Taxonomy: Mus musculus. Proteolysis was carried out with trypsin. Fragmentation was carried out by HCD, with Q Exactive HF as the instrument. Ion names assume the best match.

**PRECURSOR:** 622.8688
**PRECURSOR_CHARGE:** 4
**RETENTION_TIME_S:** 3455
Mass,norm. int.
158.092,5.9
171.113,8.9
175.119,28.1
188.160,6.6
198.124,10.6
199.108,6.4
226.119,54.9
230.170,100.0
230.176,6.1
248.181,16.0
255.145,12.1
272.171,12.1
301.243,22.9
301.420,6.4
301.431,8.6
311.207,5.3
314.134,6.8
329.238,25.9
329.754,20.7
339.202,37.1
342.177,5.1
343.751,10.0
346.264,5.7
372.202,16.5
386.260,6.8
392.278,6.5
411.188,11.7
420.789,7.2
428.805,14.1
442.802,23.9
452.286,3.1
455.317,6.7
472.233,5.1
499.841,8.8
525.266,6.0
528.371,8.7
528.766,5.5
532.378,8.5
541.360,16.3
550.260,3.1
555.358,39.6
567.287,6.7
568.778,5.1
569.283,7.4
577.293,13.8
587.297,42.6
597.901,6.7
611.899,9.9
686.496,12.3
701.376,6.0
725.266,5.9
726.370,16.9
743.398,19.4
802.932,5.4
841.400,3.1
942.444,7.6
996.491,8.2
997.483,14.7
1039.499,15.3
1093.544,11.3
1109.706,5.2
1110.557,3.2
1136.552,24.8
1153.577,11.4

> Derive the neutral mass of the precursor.
The value is 2487.446 Da, the product of (m/z − 1.00728) and 4.

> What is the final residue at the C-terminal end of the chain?
Arginine, i.e. R.

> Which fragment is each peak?
175.119 y1, 272.171 y2, 587.297 y5, 743.398 y6, 372.202 y6 2+, 528.766 y9 2+, 1153.577 y10, 577.293 y10 2+, 802.932 y14 2+, 329.238 b1, 686.496 b2, 343.751 b2 2+, 392.278 b3 2+, 442.802 b4 2+, 1109.706 b6, 555.358 b6 2+, 611.899 b7 2+, 158.092 y1-NH3, 255.145 y2-NH3, 342.177 y3-NH3, 472.233 y4-H2O, 569.283 y5-H2O, 726.370 y6-NH3, 841.400 y7-NH3, 942.444 y8-NH3, 1039.499 y9-NH3, 1136.552 y10-NH3, 568.778 y10-NH3 2+, 301.243 a1, 171.113 PT-CO internal, 198.124 PQ-CO internal, 199.108 PT internal, 226.119 PQ internal, 314.134 PTD internal, 339.202 PQL internal, 411.188 PPTD internal, 452.286 PQLL internal, 455.317 K[+229.1629]P internal, 567.287 PPTDR internal, 230.170 whole tag

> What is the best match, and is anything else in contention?
[+229.1629]-VK[+229.1629]PTPQLLPPTDRPMSPR, probability 99%

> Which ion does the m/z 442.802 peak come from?
m/z 442.802 = b4 2+; the first 4 residues (VKPT), charge 2+.

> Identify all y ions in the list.
y1, y2, y5, y6, y9, y10 and y14.

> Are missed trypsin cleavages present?
It has none.